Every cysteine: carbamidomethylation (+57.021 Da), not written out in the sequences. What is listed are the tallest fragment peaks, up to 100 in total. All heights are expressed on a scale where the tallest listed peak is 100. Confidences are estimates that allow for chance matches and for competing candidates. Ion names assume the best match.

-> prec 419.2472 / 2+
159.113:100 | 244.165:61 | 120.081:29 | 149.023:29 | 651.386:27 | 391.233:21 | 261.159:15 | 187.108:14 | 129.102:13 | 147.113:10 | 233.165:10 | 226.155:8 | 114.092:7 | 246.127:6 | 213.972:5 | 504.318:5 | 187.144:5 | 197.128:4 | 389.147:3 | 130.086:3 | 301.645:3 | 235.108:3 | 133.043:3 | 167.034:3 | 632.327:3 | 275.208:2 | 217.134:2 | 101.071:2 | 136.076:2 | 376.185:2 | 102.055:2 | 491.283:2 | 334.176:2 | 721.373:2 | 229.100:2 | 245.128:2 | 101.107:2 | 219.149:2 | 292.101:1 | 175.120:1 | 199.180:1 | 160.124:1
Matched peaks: y1 +K = 147.113 | y2 +P = 244.165 | y3 +F = 391.233 | y4 +L = 504.318 | y5 +F = 651.386 | b2 +SV = 187.108 | b3 +F = 334.176 | y1-H2O = 129.102 | y1-NH3 = 130.086 | y2-H2O = 226.155 | a2 = 159.113 | FP-CO internal = 217.134 | FL-CO internal = 233.165 | FP internal = 245.128 | FL internal = 261.159 | imm. K = 101.107 | imm. F = 120.081
Proposed peptide: SVFLFPK
Probability correct: 95%
Not ruled out: none
Formula: C43H64N8O9; Mass error: +0.3 ppm; Bonds covered: 5 of 6; Source protein: Pentraxin family member (LOC108699569, A0A1L8FBP5); Organism: Xenopus laevis; Observed mass: 836.480 Da; Residues the ladder does not order: S1-V2

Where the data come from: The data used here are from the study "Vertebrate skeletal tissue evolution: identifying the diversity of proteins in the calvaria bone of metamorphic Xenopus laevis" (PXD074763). Taxonomy: Xenopus laevis. Digestion: trypsin. For these measurements the instrument was Q Exactive HF-X. Fragments with a clear isotope pattern were recalculated as singly charged ions.